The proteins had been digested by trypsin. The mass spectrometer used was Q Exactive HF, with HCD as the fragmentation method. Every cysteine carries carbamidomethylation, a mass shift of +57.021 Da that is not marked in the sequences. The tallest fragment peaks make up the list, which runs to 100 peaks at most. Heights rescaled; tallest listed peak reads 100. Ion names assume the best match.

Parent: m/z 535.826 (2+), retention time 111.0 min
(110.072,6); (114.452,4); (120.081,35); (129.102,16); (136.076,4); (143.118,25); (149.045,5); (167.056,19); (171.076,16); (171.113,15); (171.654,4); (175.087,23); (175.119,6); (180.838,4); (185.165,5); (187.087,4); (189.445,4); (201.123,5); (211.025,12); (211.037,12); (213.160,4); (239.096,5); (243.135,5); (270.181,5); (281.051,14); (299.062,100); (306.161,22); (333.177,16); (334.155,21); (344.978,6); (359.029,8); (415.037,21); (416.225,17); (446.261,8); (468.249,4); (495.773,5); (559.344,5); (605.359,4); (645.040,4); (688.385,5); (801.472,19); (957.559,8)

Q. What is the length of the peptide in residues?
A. 10 residues long.

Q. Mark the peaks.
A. y3 +GEK at 333.18, y4 +I at 446.26, y5 +L at 559.34, y6 +E at 688.39, y7 +I at 801.47, y9 +GV at 957.56, b2 +LG at 171.11, b3 +V at 270.18, y1-H2O at 129.10, a2 at 143.12

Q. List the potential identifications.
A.
- LGVIELIGEK: 99%